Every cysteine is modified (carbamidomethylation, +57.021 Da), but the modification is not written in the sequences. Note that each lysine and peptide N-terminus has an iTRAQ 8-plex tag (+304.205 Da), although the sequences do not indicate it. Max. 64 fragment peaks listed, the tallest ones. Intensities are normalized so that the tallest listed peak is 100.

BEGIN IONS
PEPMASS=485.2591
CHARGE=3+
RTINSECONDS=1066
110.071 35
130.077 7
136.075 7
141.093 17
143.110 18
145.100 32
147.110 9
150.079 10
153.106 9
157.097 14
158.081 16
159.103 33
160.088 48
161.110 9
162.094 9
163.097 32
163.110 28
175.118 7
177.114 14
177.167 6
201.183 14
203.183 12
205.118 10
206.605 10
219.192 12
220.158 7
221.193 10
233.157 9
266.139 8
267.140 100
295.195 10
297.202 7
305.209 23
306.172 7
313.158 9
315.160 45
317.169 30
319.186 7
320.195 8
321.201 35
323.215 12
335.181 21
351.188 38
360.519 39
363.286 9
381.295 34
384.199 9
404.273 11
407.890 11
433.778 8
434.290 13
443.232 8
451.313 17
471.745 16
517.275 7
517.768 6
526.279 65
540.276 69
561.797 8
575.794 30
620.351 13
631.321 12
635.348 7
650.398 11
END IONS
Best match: VTDHQGHAVVS
Confidence in the match: 98%
Mods: only the fixed ones
Molecular formula: C55[13C]7H100N19[15N]O20
Calculated monoisotopic mass: 1452.7628 Da
Error: -5.0 ppm
Bonds covered: 7 of 10
Protein match: Alpha-mannosidase (C7M84_021358, A0A3R7QZR3)
Position in protein: 545-555
Neutral mass: 1452.755 Da
Stretches of unproven order: T2-D3, H4-Q5, V10-S11
Fragment ions: imm H at 110.071, y2 at 205.118, intact tag at 305.209, b1 at 404.273, b5 2+ at 443.232, b6 2+ at 471.745, b7 2+ at 540.276, b8 2+ at 575.794, b3 at 620.351

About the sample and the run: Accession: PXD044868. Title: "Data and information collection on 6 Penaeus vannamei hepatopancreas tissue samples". Organism: Penaeus vannamei. Experimental condition: material: hepatopancreas; treatment: white spot syndrome virus infection; time: 12 h post infection. Enzyme used for proteolysis: trypsin. MS/MS acquired on Q Exactive HF.